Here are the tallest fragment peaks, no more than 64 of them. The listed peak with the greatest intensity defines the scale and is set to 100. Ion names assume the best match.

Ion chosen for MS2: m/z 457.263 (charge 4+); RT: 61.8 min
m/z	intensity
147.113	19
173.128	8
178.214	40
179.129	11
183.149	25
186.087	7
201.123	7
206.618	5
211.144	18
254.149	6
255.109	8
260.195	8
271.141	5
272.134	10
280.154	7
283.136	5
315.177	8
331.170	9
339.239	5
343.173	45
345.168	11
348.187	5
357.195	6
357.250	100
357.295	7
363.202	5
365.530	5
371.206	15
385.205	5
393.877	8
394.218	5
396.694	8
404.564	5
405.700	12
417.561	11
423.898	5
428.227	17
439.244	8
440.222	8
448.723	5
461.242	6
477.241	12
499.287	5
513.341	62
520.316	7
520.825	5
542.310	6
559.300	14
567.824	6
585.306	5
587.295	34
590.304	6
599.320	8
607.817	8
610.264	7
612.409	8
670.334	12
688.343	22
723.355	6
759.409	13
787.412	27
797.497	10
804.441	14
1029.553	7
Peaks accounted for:
| m/z | ion |
|---|---|
| 147.113 | y1 |
| 173.128 | internal TV-CO |
| 179.129 | y3²⁺ |
| 183.149 | internal PI-CO |
| 186.087 | internal NA |
| 201.123 | internal TV |
| 211.144 | internal PI |
| 254.149 | internal GVP |
| 255.109 | b2-NH3 |
| 260.195 | y2 |
| 272.134 | b2 |
| 315.177 | a3 |
| 339.239 | y3-H2O |
| 343.173 | b3 |
| 357.250 | y3 |
| 385.205 | b7-H2O²⁺ |
| 428.227 | internal K(gg)NA |
| 440.222 | b4 |
| 513.341 | y5 |
| 520.316 | y9²⁺ |
| 559.300 | a5 |
| 587.295 | b5 |
| 607.817 | b10²⁺ |
| 612.409 | y6 |
| 670.334 | b6-H2O |
| 688.343 | b6 |
| 787.412 | b7 |
| 797.497 | y8 |
| 1029.553 | b8 |
Peptide call: DRAPFTVK(gg)NAVGVPIK, probability 99%
Mods: a diglycine remnant of ubiquitin on K8
Chemical formula: C82H136N24O23
Monoisotopic mass: 1825.0210 Da
Explained intensity: 65%
Backbone bonds with an ion: 12 of 15
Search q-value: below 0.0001
Protein match: Intermembrane lipid transfer protein VPS13C (VPS13C, Q709C8)
Position in protein: 2420-2435
Measured neutral mass: 1825.023 Da
Order not shown by the fragments: D1-R2, N9-A10, G12-V13

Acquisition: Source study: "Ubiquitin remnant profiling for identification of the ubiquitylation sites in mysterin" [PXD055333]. The biological source of the sample is Homo sapiens. Sample conditions: strain: HEK293T; material: cells; genotype: mysterin wild type overexpression; extract: K-ε-GG ubiquitin remnant peptide enrichment. The protease here was trypsin. How were the spectra acquired? On Orbitrap Fusion Lumos, using HCD.